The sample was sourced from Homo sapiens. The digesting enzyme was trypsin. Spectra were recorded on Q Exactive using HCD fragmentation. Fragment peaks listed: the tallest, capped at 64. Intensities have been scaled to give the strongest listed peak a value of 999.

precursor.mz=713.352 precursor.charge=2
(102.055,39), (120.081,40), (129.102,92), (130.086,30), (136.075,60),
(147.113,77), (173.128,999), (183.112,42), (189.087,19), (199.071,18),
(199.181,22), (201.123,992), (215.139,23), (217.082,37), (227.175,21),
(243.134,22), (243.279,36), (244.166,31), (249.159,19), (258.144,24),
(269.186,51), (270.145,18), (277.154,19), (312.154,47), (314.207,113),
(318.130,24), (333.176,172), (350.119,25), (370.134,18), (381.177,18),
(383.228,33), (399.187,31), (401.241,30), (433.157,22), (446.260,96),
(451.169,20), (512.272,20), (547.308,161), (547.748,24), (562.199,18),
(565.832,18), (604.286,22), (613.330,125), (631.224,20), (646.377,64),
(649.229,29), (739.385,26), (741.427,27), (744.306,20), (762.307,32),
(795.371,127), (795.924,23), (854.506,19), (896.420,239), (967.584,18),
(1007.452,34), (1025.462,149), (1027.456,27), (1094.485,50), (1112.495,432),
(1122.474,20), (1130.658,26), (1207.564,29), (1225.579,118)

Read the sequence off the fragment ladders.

Neutral precursor mass: 1424.689 Da, from m/z 713.352 at charge 2+.

For the y series, read from the C-terminus and start from water plus a proton (19.018):
y1 147.113: +128.095 = K
y(n) 333.176: +186.063 = a gap that could be W, or A + D, or E + G
y(n) 446.260: +113.084 = L/I
y(n) 547.308: +101.048 = T
y(n) 646.377: +99.069 = V
y(n) 795.371: +148.994 = C(+45.99)
y(n) 896.420: +101.049 = T
y(n) 1025.462: +129.042 = E
y(n) 1112.495: +87.033 = S
y(n) 1225.579: +113.084 = L/I
MH+ - last y ion: 200.12 = a gap that could be L/I + S, or T + V

b series, read from the N-terminus, starting from a proton (1.007):
b2 201.123: +200.116 = a gap that could be L/I + S, or T + V
b3 314.207: +113.084 = L/I
b4 401.241: +87.034 = S

That gives <gap 200.116>LSETC(mmts)VTL<gap 186.063>K; these steps do not settle the rest. Any L could be I.

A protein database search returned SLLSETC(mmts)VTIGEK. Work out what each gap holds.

SL accounts for the 200.116 gap (calc. 200.116).
GE accounts for the 186.063 gap (calc. 186.064).
The peptide's calculated mass is 1424.689 Da.

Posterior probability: 0.99
Ion assignments: 102.055 = E immonium, 129.102 = y1-H2O, 130.086 = y1-NH3, 147.113 = y1, 173.128 = a2, 183.112 = b2-H2O, 189.087 = int SE-CO, 199.071 = int SE-H2O, 199.181 = int LL-CO, 201.123 = b2, 215.139 = int TI, 217.082 = int SE, 227.175 = int LL, 258.144 = y2-H2O, 314.207 = b3, 318.130 = int SET, 333.176 = y3, 350.119 = int TC(mmts)V, 383.228 = b4-H2O, 401.241 = b4, 446.260 = y4, 451.169 = int TC(mmts)VT, 512.272 = b5-H2O, 547.308 = y5, 547.748 = y10-H2O(2+), 604.286 = y11-H2O(2+), 646.377 = y6, 795.371 = y7, 896.420 = y8, 1007.452 = y9-H2O, 1025.462 = y9, 1094.485 = y10-H2O, 1112.495 = y10, 1207.564 = y11-H2O, 1225.579 = y11